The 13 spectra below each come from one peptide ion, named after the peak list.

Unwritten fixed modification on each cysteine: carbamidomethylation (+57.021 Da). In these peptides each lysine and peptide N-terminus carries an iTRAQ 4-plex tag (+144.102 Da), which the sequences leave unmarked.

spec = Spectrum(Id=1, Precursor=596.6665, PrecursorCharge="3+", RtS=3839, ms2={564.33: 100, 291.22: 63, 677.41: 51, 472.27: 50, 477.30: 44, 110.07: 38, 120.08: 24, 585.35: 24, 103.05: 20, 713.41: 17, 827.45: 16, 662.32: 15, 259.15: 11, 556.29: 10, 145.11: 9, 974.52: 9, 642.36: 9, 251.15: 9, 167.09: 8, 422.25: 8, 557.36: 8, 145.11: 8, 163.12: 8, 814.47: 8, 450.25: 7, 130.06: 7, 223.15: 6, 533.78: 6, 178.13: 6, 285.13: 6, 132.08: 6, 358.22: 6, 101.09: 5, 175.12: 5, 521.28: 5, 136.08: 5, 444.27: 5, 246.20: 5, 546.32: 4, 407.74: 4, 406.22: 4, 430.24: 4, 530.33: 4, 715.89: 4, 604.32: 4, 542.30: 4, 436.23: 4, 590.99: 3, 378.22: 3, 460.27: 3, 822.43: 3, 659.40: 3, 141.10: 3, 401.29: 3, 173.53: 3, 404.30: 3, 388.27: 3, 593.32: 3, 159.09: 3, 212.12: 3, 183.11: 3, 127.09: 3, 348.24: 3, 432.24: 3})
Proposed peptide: NVNIQNFHISWK (confidence 99%)
Calculated mass: 1786.9722 Da; Precursor mass error: +3.0 ppm; Observed mass: 1786.978 Da; Residues the ladder does not order: none
Peak labels: [(291.22, "y1"), (477.30, "y2"), (564.33, "y3"), (677.41, "y4"), (814.47, "y5"), (407.74, "y5^2+"), (715.89, "y10^2+"), (259.15, "b1"), (358.22, "b2"), (472.27, "b3"), (585.35, "b4"), (713.41, "b5"), (827.45, "b6"), (974.52, "b7"), (556.29, "b8^2+"), (460.27, "y2-NH3"), (546.32, "y3-H2O"), (659.40, "y4-H2O"), (593.32, "y8-H2O^2+"), (604.32, "b9-NH3^2+"), (444.27, "a3"), (557.36, "a4"), (590.99, "prec-NH3^3+"), (223.15, "int. HI-CO"), (251.15, "int. HI"), (285.13, "int. FH"), (110.07, "immonium H"), (120.08, "immonium F"), (159.09, "immonium W")]

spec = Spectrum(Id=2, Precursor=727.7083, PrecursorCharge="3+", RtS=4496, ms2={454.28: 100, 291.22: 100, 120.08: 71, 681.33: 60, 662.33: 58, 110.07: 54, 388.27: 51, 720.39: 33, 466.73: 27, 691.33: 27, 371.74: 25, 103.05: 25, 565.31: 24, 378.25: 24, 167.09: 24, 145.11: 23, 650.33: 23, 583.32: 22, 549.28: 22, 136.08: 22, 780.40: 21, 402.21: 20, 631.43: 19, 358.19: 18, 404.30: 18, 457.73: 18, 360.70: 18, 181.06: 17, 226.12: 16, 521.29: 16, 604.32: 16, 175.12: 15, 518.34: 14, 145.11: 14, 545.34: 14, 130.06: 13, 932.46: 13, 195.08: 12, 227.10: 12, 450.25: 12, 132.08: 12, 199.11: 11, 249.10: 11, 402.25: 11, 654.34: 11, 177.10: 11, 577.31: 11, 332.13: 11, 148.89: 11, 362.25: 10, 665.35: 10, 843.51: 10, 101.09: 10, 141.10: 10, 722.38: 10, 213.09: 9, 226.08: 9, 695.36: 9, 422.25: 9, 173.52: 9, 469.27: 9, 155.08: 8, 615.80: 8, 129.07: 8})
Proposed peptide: STSFNVQDLLPDHEYK (confidence 90%)
Calculated mass: 2180.0993 Da; Precursor mass error: +1.7 ppm; Observed mass: 2180.103 Da; Residues the ladder does not order: S1-N5, Q7-L10, P11-D12
Peak labels: [(291.22, "y1"), (454.28, "y2"), (583.32, "y3"), (720.39, "y4"), (360.70, "y4^2+"), (932.46, "y6"), (466.73, "y6^2+"), (681.33, "b5"), (780.40, "b6"), (565.31, "y3-H2O"), (457.73, "y6-H2O^2+"), (402.21, "b3-H2O"), (549.28, "b4-H2O"), (213.09, "int. PD"), (110.07, "immonium H"), (120.08, "immonium F"), (136.08, "immonium Y")]

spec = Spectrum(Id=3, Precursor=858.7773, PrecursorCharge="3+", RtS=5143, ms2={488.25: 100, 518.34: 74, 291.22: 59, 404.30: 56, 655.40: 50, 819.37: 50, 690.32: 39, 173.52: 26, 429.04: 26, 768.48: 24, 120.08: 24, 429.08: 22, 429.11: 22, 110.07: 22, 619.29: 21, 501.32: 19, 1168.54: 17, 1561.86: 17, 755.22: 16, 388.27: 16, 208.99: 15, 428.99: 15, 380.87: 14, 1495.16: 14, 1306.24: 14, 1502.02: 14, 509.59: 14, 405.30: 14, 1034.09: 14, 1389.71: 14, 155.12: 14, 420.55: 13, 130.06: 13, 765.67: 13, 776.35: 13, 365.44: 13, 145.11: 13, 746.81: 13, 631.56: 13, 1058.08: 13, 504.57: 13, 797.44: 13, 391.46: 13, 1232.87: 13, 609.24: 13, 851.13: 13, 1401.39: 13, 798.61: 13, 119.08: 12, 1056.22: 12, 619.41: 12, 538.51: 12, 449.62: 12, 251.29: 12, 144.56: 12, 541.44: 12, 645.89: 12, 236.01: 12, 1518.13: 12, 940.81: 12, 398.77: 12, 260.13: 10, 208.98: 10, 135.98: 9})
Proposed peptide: VEDMAELTCLNEASVLHNLK (confidence 90%)
Calculated mass: 2573.3073 Da; Precursor mass error: +1.1 ppm; Observed mass: 2573.310 Da; Residues the ladder does not order: V1-D3, L7-V15
Peak labels: [(291.22, "y1"), (404.30, "y2"), (518.34, "y3"), (655.40, "y4"), (768.48, "y5"), (488.25, "b3"), (619.29, "b4"), (690.32, "b5"), (819.37, "b6"), (501.32, "y3-NH3"), (110.07, "immonium H"), (145.11, "tag ion")]

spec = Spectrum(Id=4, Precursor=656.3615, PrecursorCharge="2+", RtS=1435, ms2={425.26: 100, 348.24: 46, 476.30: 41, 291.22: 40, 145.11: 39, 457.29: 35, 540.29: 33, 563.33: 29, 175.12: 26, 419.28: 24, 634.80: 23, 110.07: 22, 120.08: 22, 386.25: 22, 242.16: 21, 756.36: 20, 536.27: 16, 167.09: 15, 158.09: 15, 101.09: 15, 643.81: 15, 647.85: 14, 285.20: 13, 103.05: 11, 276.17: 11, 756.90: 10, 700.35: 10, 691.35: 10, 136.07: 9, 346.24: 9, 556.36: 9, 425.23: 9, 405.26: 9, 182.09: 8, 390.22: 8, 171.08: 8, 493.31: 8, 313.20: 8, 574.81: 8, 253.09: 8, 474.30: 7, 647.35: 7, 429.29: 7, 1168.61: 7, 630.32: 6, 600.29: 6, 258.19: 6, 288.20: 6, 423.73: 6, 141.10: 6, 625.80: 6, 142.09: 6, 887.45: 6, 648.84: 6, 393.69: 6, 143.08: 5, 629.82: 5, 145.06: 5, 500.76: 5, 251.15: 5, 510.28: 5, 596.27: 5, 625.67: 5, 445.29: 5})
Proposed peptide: LQAVTDDHIR (confidence 99%)
Calculated mass: 1310.7064 Da; Precursor mass error: +1.5 ppm; Observed mass: 1310.708 Da; Residues the ladder does not order: T5-D6
Peak labels: [(175.12, "y1"), (288.20, "y2"), (425.26, "y3"), (540.29, "y4"), (756.36, "y6"), (258.19, "b1"), (386.25, "b2"), (457.29, "b3"), (556.36, "b4"), (887.45, "b7"), (158.09, "y1-NH3"), (429.29, "a3"), (647.35, "prec-H2O^2+"), (647.85, "prec-NH3^2+"), (110.07, "immonium H"), (145.11, "tag ion")]

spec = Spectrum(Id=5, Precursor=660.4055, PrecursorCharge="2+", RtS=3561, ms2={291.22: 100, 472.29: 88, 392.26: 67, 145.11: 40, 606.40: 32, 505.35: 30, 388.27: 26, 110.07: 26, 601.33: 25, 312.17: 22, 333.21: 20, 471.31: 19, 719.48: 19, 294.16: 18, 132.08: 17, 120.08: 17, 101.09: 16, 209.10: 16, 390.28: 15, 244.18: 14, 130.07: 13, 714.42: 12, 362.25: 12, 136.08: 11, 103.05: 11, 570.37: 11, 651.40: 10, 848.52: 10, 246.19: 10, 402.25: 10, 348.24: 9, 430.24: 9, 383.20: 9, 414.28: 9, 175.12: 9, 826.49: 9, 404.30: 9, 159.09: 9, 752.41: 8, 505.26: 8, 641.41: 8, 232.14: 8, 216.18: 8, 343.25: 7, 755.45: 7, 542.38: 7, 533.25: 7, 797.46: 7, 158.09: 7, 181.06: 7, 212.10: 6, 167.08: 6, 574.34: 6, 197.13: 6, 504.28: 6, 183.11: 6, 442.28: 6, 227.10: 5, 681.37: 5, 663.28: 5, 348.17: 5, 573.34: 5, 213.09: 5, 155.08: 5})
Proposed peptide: VLDELTLTK (confidence 99%)
Calculated mass: 1318.7952 Da; Precursor mass error: +1.0 ppm; Observed mass: 1318.796 Da; Residues the ladder does not order: L2-D3
Peak labels: [(291.22, "y1"), (392.26, "y2"), (505.35, "y3"), (606.40, "y4"), (719.48, "y5"), (848.52, "y6"), (244.18, "b1"), (472.29, "b3"), (601.33, "b4"), (714.42, "b5"), (797.46, "b6-H2O"), (216.18, "a1"), (573.34, "a4"), (651.40, "prec-H2O^2+"), (145.11, "tag ion")]

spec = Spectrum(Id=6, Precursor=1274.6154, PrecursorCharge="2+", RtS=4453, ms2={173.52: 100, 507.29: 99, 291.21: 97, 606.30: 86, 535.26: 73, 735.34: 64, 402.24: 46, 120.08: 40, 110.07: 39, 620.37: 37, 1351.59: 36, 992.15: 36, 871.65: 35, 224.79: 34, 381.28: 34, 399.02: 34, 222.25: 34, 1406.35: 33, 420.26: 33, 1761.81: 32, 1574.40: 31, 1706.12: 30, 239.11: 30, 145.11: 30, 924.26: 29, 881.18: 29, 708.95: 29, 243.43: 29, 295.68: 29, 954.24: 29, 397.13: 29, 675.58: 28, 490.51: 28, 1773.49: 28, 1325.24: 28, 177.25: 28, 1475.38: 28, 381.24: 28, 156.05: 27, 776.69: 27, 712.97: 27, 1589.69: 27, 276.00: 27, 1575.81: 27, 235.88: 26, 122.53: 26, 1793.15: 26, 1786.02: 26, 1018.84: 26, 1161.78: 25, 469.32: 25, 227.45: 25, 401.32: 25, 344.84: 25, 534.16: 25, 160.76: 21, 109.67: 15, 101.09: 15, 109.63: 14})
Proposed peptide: EFNAETFTFHADICTLSEK (confidence 90%)
Calculated mass: 2547.2195 Da; Precursor mass error: -1.3 ppm; Observed mass: 2547.216 Da; Residues the ladder does not order: E1-N3, T6-T15
Peak labels: [(291.21, "y1"), (420.26, "y2"), (507.29, "y3"), (620.37, "y4"), (535.26, "b3"), (606.30, "b4"), (735.34, "b5"), (402.24, "y2-H2O"), (1351.59, "b10-NH3"), (110.07, "immonium H"), (120.08, "immonium F"), (145.11, "tag ion")]

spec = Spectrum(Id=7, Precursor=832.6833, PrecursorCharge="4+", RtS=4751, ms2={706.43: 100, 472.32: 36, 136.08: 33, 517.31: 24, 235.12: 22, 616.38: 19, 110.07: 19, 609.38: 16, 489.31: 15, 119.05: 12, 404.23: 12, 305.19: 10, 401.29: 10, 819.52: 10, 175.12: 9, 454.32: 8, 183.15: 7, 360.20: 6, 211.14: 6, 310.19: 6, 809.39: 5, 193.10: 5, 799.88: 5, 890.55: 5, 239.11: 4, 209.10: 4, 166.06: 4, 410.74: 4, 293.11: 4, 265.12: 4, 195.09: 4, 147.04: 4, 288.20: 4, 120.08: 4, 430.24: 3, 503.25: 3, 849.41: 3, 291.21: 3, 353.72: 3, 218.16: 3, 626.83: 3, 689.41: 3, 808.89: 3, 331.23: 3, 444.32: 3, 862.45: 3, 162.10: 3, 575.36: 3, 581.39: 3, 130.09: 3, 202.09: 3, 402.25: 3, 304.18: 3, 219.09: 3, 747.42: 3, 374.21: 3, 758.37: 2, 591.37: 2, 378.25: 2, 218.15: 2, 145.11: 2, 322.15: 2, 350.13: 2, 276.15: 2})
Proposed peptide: TTGIVMDSGDGVTHTVPIYEGYALPHAILR (confidence 99%)
Calculated mass: 3326.7091 Da; Precursor mass error: -1.5 ppm; Observed mass: 3326.704 Da; Residues the ladder does not order: T1-G3, S8-H14, V16-Y22
Peak labels: [(175.12, "y1"), (288.20, "y2"), (401.29, "y3"), (472.32, "y4"), (609.38, "y5"), (305.19, "y5^2+"), (706.43, "y6"), (353.72, "y6^2+"), (819.52, "y7"), (890.55, "y8"), (404.23, "b3"), (517.31, "b4"), (616.38, "b5"), (747.42, "b6"), (862.45, "b7"), (758.37, "b14^2+"), (808.89, "b15^2+"), (454.32, "y4-H2O"), (689.41, "y6-NH3"), (799.88, "b15-H2O^2+"), (849.41, "b16-H2O^2+"), (218.16, "a1"), (489.31, "a4"), (183.15, "int. PI-CO"), (209.10, "int. HA"), (211.14, "int. PI"), (235.12, "int. PH"), (239.11, "int. TH"), (265.12, "int. YE-CO"), (293.11, "int. YE"), (350.13, "int. YEG"), (374.21, "int. PIY"), (503.25, "int. PIYE"), (110.07, "immonium H"), (136.08, "immonium Y"), (145.11, "tag ion"), (809.39, "b15^2+ iso1")]

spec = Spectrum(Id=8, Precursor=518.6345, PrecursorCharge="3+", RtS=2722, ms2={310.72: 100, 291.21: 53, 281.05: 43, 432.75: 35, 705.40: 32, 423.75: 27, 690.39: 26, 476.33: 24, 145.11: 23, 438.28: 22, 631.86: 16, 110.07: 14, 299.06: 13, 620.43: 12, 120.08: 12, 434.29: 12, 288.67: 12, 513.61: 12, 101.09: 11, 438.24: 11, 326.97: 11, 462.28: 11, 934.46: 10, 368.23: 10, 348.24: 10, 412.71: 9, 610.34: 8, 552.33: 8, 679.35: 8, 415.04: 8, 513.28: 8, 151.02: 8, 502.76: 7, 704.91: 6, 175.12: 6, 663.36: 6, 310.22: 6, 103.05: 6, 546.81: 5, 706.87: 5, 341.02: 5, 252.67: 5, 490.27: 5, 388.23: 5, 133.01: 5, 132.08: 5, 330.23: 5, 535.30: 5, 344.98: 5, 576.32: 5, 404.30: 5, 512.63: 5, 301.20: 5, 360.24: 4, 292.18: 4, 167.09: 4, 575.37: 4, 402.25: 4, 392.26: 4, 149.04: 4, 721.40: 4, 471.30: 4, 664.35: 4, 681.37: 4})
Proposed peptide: FGLLDEDGKK (confidence 99%)
Calculated mass: 1552.8826 Da; Precursor mass error: -0.6 ppm; Observed mass: 1552.882 Da; Residues the ladder does not order: G2-L3, G8-K9
Peak labels: [(291.21, "y1"), (620.43, "y3"), (310.72, "y3^2+"), (368.23, "y4^2+"), (432.75, "y5^2+"), (490.27, "y6^2+"), (546.81, "y7^2+"), (631.86, "y9^2+"), (292.18, "b1"), (462.28, "b3"), (575.37, "b4"), (690.39, "b5"), (934.46, "b7"), (423.75, "y5-H2O^2+"), (434.29, "a3"), (512.63, "prec-H2O^3+"), (330.23, "int. GK"), (120.08, "immonium F"), (145.11, "tag ion")]

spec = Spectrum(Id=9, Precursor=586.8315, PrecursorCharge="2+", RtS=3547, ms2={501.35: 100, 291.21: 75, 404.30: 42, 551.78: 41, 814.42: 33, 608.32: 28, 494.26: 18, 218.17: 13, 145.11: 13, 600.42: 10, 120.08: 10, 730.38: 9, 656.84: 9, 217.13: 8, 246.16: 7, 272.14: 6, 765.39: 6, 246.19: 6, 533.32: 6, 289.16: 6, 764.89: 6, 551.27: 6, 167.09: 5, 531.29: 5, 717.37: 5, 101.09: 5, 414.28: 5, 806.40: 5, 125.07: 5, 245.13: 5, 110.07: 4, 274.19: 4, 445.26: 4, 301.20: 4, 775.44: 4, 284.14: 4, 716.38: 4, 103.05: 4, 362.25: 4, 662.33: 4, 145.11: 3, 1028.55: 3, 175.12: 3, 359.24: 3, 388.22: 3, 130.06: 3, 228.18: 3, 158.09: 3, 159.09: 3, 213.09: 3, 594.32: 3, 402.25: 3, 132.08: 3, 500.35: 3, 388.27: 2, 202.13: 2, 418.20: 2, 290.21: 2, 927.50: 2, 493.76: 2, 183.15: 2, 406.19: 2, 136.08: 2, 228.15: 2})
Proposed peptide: TIPWLENR (confidence 99%)
Calculated mass: 1171.6471 Da; Precursor mass error: +1.1 ppm; Observed mass: 1171.648 Da; Residues the ladder does not order: none
Peak labels: [(175.12, "y1"), (289.16, "y2"), (418.20, "y3"), (531.29, "y4"), (717.37, "y5"), (814.42, "y6"), (927.50, "y7"), (246.16, "b1"), (359.24, "b2"), (158.09, "y1-NH3"), (272.14, "y2-NH3"), (159.09, "immonium W"), (145.11, "tag ion")]

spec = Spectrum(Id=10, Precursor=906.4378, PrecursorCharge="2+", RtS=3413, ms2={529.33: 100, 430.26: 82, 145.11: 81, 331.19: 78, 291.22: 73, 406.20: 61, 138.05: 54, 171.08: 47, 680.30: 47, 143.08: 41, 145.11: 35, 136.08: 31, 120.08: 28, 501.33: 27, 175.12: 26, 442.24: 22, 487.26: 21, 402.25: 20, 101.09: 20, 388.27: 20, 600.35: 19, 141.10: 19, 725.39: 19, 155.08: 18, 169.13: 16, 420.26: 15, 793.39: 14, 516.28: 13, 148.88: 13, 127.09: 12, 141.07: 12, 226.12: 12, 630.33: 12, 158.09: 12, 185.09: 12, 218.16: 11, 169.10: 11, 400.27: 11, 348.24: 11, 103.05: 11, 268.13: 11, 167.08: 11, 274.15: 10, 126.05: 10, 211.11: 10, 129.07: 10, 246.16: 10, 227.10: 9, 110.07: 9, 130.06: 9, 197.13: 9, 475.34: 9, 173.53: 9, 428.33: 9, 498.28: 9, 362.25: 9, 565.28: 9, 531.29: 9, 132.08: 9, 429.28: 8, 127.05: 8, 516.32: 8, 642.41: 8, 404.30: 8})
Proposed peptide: WVVIGDENYGEGSSR (confidence 90%)
Calculated mass: 1810.8608 Da; Precursor mass error: +0.1 ppm; Observed mass: 1810.861 Da; Residues the ladder does not order: G5-E11, G12-S14
Peak labels: [(175.12, "y1"), (406.20, "y4"), (331.19, "b1"), (430.26, "b2"), (529.33, "b3"), (642.41, "b4"), (158.09, "y1-NH3"), (501.33, "a3"), (136.08, "immonium Y"), (145.11, "tag ion")]

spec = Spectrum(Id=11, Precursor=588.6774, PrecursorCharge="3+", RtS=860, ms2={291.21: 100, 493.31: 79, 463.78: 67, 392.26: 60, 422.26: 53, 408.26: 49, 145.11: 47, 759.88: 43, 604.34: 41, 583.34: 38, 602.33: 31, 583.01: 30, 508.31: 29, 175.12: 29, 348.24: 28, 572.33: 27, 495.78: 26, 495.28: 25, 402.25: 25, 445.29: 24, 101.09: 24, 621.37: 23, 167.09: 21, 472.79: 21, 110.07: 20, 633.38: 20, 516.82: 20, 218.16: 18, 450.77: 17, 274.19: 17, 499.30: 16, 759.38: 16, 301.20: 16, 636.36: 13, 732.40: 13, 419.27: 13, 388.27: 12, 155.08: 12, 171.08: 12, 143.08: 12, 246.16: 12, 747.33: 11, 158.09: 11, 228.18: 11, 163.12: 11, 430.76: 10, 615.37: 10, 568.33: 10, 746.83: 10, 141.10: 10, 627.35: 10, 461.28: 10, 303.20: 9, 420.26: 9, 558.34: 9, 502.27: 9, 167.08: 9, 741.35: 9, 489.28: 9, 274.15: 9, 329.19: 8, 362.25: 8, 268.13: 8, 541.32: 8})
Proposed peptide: ESKPLTAQQTTK (confidence 99%)
Calculated mass: 1763.0154 Da; Precursor mass error: -2.9 ppm; Observed mass: 1763.010 Da; Residues the ladder does not order: S2-K3, P4-L5
Peak labels: [(291.21, "y1"), (392.26, "y2"), (493.31, "y3"), (621.37, "y4"), (274.15, "b1"), (633.38, "b3"), (422.26, "b5^2+"), (472.79, "b6^2+"), (508.31, "b7^2+"), (572.33, "b8^2+"), (636.36, "b9^2+"), (274.19, "y1-NH3"), (604.34, "y4-NH3"), (732.40, "y5-NH3"), (615.37, "b3-H2O"), (463.78, "b6-H2O^2+"), (499.30, "b7-H2O^2+"), (246.16, "a1"), (583.01, "prec-NH3^3+"), (145.11, "tag ion"), (583.34, "prec-NH3^3+ iso1")]

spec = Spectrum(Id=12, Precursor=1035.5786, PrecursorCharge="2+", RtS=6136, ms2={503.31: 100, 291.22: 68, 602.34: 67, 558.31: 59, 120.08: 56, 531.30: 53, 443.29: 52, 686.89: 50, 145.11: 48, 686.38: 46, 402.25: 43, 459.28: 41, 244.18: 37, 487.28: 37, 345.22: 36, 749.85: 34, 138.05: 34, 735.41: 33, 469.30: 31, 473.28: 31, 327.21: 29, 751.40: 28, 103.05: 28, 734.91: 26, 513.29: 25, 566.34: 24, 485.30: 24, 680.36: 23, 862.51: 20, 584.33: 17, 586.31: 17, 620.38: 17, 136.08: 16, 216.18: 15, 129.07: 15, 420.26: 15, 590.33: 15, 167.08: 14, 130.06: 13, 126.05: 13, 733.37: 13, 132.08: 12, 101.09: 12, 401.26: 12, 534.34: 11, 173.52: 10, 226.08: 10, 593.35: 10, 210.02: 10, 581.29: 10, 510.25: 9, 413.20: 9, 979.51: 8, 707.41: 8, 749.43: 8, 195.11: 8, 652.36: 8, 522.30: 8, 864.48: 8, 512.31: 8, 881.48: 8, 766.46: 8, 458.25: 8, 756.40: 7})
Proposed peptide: VTWAPPPSIDLTNFLVR (confidence 99%)
Calculated mass: 2069.1431 Da; Precursor mass error: -0.2 ppm; Observed mass: 2069.143 Da; Residues the ladder does not order: P6-D10, T12-N13, F14-R17
Peak labels: [(534.34, "y4"), (749.43, "y6"), (862.51, "y7"), (686.38, "y12^2+"), (734.91, "y13^2+"), (244.18, "b1"), (345.22, "b2"), (531.30, "b3"), (602.34, "b4"), (327.21, "b2-H2O"), (513.29, "b3-H2O"), (584.33, "b4-H2O"), (216.18, "a1"), (503.31, "a3"), (413.20, "int. PSID"), (510.25, "int. PPSID"), (120.08, "immonium F"), (145.11, "tag ion"), (686.89, "y12^2+ iso1"), (735.41, "y13^2+ iso1")]

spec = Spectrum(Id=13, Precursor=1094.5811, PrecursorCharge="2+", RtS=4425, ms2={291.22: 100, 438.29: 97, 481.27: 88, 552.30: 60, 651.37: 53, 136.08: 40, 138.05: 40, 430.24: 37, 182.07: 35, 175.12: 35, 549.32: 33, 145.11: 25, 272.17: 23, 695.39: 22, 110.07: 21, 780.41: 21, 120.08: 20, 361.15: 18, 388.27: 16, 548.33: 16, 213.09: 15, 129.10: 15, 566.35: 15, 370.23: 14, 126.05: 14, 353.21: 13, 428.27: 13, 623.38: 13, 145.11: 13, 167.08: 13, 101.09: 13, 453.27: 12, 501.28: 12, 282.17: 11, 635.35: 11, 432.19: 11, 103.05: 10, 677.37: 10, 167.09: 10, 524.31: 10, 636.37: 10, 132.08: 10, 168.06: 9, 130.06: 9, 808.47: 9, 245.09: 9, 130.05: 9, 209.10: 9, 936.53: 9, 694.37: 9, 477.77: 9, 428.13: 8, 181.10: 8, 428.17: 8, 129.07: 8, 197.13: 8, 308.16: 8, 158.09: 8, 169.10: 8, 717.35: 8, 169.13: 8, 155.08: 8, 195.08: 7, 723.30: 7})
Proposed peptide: HAQAVEELTEQLEQFK (confidence 99%)
Calculated mass: 2187.1415 Da; Precursor mass error: +2.8 ppm; Observed mass: 2187.148 Da; Residues the ladder does not order: E7-E10
Peak labels: [(291.22, "y1"), (438.29, "y2"), (566.35, "y3"), (695.39, "y4"), (808.47, "y5"), (936.53, "y6"), (282.17, "b1"), (353.21, "b2"), (481.27, "b3"), (552.30, "b4"), (651.37, "b5"), (780.41, "b6"), (548.33, "y3-H2O"), (549.32, "y3-NH3"), (677.37, "y4-H2O"), (453.27, "a3"), (524.31, "a4"), (623.38, "a5"), (110.07, "immonium H"), (120.08, "immonium F")]

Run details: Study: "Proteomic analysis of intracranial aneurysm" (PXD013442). The sample derives from Homo sapiens. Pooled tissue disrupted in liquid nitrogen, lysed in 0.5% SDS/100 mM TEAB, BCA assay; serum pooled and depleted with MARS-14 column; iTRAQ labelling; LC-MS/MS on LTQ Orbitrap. The sample: material: brain vessel tissue; groups in itraq mix: control and three intracranial aneurysm subgroups (pooled). Proteins were cut into peptides with trypsin. MS/MS on LTQ Orbitrap, fragmentation by HCD.